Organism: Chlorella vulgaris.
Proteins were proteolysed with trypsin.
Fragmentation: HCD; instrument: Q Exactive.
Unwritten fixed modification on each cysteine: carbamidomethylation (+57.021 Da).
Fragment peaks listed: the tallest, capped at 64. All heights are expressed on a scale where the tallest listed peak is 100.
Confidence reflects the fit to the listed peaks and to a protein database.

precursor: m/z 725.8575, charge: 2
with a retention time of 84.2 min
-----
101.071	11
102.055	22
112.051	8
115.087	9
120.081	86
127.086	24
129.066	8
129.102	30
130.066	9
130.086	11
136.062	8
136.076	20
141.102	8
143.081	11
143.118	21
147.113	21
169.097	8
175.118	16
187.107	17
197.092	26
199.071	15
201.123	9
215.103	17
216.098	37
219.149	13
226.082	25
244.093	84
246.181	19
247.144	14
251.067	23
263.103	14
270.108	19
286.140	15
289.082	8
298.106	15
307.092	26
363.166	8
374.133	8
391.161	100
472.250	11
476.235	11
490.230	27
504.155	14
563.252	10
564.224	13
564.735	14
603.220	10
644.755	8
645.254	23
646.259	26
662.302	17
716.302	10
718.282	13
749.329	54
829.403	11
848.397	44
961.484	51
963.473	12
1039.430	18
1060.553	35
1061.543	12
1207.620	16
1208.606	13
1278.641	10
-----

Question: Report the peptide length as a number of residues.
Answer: The peptide is 13 residues long.

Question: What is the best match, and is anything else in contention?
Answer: NEFVLVSGEDDVK, confident, 99%

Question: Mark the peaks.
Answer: [(147.113, "y1"), (246.181, "y2"), (476.235, "y4"), (662.302, "y6"), (749.329, "y7"), (848.397, "y8"), (961.484, "y9"), (1060.553, "y10"), (1207.620, "y11"), (244.093, "b2"), (391.161, "b3"), (490.230, "b4"), (129.102, "y1-H2O"), (130.086, "y1-NH3"), (226.082, "b2-H2O"), (374.133, "b3-NH3"), (829.403, "b8-NH3"), (216.098, "a2"), (363.166, "a3"), (169.097, "int(VS-H2O)"), (187.107, "int(VS)"), (215.103, "int(DV)"), (219.149, "int(FV-CO)"), (247.144, "int(FV)"), (102.055, "imm(E)"), (120.081, "imm(F)")]